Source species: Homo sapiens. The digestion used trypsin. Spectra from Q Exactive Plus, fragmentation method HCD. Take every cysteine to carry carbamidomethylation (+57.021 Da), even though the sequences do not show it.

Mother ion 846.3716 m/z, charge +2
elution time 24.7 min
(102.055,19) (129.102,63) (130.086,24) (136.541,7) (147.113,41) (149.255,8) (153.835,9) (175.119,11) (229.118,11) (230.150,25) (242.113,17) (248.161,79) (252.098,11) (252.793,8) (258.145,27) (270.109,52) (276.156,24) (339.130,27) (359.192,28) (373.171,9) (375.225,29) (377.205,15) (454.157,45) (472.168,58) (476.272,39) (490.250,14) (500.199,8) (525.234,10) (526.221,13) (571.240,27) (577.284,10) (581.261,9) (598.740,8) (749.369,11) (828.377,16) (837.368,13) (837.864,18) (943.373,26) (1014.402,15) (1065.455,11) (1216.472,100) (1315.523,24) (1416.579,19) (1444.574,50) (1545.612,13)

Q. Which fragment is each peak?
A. 147.113 is y(1) +K, 248.161 is y(2) +T, 377.205 is y(3) +E, 476.272 is y(4) +V, 749.369 is y(7) +ASD, 526.221 is b(4), 943.373 is b(8), 1014.402 is b(9) +A, 1216.472 is b(11) +SD, 1315.523 is b(12) +V, 1444.574 is b(13) +E, 1545.612 is b(14) +T, 129.102 is y(1)-H2O, 130.086 is y(1)-NH3, 230.150 is y(2)-H2O, 359.192 is y(3)-H2O, 1416.579 is a(13), 837.368 is p-H2O 2+, 837.864 is p-NH3 2+, 229.118 is int VE, 373.171 is int ASDV, 102.055 is imm E

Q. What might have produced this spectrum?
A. [Gln->pyro-Glu]-QREENSSEASDVETK, 0.99

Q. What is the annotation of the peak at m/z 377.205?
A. m/z 377.205, ion y(3), the last 3 residues (ETK), charge 1+.